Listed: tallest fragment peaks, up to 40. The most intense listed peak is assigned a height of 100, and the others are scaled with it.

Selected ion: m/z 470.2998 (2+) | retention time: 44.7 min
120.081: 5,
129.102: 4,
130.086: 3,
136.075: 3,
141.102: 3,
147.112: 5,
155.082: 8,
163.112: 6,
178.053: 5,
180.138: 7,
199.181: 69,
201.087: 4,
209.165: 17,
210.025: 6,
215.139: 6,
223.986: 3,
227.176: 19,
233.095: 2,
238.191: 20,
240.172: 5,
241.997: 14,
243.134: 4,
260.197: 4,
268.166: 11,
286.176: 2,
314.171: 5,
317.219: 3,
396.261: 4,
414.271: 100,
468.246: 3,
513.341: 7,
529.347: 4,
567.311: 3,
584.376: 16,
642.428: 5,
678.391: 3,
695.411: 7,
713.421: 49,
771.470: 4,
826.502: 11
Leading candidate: LLEAVPGIK 90%
PTMs: none
Precursor error: +5.3 ppm
Share of listed intensity explained: 78%
Observed mass: 938.585 Da
Order not fixed by the main ion series: none
Fragment assignments: 147.112 -> y1, 260.197 -> y2, 317.219 -> y3, 414.271 -> y4, 513.341 -> y5, 584.376 -> y6, 713.421 -> y7, 826.502 -> y8, 227.176 -> b2, 129.102 -> y1-H2O, 130.086 -> y1-NH3, 396.261 -> y4-H2O, 695.411 -> y7-H2O, 209.165 -> b2-H2O, 199.181 -> a2, 155.082 -> int PG, 201.087 -> int EA, 215.139 -> int LE-CO, 243.134 -> int LE, 268.166 -> int AVP, 314.171 -> int LEA

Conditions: For digestion, trypsin was used. Instrument: Q Exactive; fragmentation: HCD.